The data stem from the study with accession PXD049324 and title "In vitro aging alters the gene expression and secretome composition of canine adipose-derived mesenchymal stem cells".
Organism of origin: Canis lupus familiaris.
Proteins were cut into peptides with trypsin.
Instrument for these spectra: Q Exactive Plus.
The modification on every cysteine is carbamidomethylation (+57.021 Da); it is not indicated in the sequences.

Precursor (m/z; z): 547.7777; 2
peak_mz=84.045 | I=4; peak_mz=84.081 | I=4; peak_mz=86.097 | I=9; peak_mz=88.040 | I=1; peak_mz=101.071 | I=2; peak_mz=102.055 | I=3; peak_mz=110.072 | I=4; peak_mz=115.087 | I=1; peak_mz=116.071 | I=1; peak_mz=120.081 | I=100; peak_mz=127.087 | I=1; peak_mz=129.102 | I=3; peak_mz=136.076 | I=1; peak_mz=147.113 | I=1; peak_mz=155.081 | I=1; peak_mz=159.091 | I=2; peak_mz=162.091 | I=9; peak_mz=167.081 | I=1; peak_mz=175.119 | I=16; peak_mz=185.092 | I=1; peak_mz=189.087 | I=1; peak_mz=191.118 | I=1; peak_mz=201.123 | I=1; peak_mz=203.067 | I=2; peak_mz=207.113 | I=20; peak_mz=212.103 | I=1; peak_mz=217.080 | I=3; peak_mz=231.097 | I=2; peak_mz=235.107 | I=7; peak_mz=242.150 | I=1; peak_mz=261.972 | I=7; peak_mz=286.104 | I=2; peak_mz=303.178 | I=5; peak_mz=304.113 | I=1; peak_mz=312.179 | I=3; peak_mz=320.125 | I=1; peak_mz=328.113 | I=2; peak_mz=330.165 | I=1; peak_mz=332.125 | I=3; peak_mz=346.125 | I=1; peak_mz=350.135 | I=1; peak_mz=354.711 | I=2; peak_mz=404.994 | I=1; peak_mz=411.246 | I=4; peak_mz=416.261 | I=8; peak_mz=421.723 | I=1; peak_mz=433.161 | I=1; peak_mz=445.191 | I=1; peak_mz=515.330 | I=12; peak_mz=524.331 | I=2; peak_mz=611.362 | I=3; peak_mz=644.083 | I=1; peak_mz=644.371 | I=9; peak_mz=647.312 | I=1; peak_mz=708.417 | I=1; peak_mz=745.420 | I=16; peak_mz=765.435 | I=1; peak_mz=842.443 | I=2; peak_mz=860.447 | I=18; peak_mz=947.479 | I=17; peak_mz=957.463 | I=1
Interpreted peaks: immonium F 120.081, a2 207.113, y7 860.447, y8 947.479, y1 175.119, y6 745.420, y4 515.330, y5 644.371, immonium L/I 86.097, y3 416.261, b2 235.107, y2 303.178, immonium E-H2O 84.045, internal DT 217.080, b3-H2O 332.125, immonium E 102.055, internal TE 231.097, y7-H2O 842.443, internal SDT-H2O 286.104, internal SD 203.067, immonium Q 101.071, internal DTE-H2O 328.113, internal TEV 330.165, internal DT-CO 189.087, internal DTE 346.125, b3 350.135, y7-H2O^2+ 421.723, immonium D 88.040, internal LQ 242.150, internal DTEV 445.191, internal SDT 304.113
Peptide call: FSDTEVLQR, 99%
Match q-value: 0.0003
Measured neutral mass: 1093.541 Da